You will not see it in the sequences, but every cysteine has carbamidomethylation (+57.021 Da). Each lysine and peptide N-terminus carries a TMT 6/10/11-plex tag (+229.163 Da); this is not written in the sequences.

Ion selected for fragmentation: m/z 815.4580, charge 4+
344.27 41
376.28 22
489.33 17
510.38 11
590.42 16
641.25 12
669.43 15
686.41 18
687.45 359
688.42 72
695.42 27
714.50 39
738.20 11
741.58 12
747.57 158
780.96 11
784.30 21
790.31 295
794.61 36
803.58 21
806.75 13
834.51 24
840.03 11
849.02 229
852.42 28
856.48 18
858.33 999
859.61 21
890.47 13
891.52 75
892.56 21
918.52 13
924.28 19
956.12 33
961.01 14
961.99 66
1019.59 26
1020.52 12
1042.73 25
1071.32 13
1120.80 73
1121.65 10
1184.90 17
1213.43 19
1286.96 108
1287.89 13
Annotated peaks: 376.28 y1 +K, 687.45 y4 +PTI, 344.27 y4++, 834.51 y5 +F, 891.52 y6 +G, 1019.59 y7 +Q, 856.48 b7, 1042.73 b16++, 1120.80 b18++ +GV, 747.57 b18+++, 790.31 b19+++ +Q, 1286.96 b21++ +GF, 858.33 b21+++, 859.61 b13-H2O++, 688.42 y4 13C, 892.56 y6 13C, 1020.52 y7 13C
Proposed peptide: VGAVNADKHQSLGGQYGVQGFPTIK
Posterior probability: 99%
Runners-up: none in contention
Mods: only the fixed ones
Formula: C138[13C]12H239N36[15N]3O41
Theoretical neutral mass: 3257.8129 Da
Mass error: -3.1 ppm
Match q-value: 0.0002
Precursor neutral mass: 3257.803 Da
Order taken from the database: V1-D7, K8-Y16, G17-V18, P22-I24

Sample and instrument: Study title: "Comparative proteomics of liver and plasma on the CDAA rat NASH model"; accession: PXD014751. The sample originates from Rattus norvegicus. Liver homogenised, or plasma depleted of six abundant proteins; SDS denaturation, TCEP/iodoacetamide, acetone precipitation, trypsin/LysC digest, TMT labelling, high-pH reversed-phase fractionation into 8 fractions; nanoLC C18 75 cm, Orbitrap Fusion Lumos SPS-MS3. Enzyme used for proteolysis: trypsin. Fragment spectra were generated by CID and measured on Orbitrap Fusion Lumos. Fragment m/z values are accurate only to about 0.5.